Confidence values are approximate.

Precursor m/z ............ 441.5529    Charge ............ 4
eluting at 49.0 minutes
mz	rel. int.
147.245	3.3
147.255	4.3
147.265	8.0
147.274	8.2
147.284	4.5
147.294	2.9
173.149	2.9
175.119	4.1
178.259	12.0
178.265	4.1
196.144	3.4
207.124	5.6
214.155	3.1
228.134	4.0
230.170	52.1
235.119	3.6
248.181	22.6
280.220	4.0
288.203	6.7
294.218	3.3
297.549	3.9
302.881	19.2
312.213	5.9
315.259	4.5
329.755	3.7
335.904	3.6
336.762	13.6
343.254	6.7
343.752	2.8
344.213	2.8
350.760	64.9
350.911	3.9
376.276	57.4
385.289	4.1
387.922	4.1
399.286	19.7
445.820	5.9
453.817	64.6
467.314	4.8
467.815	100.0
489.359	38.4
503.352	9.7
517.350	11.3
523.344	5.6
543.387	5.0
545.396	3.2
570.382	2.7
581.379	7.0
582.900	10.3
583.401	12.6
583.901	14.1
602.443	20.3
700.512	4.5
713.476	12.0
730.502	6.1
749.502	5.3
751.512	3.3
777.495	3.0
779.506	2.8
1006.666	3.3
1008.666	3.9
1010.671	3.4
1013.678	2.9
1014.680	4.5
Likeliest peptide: [+229.1629]-LK[+229.1629]PHVQLIK[+229.1629] (99%)
Precursor mass error: +1.3 ppm
Share of listed intensity explained: 57%
Precursor neutral mass: 1762.182 Da
Peak labels: 207.124 is internal PH-28; 228.134 is internal VQ; 230.170 is whole tag; 235.119 is internal PH; 312.213 is b4^3; 315.259 is a1; 343.254 is b1; 350.760 is b2^2; 376.276 is y1; 387.922 is b6^3; 399.286 is b3^2; 467.815 is b4^2; 489.359 is y2; 517.350 is b5^2; 581.379 is b6^2; 602.443 is y3; 700.512 is b2; 713.476 is y4-17; 730.502 is y4

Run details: Sample organism: Cricetulus griseus. The study compares the proteomes of antibody-producing Chinese hamster lung (CHL-YN) cells, antibody-producing CHO-K1 cells and Chinese hamster lung tissue. The aim is to find which features of the fast-growing CHL-YN host come from the tissue and which are unique to the cell line. Biological triplicates of each group were TMT10plex-labelled, pooled and fractionated into 24 fractions, so each run holds all groups. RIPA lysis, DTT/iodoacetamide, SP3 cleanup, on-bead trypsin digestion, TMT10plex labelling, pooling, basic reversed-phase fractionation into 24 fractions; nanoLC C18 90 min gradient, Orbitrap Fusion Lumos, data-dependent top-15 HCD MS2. Recorded for this sample: tmt channels: CHO-K1-IgG cells, CHL-YN-IgG cells, lung tissue (triplicates); fraction: 23. The digest was prepared with trypsin. MS2 spectra: HCD, acquired on Orbitrap Fusion Lumos.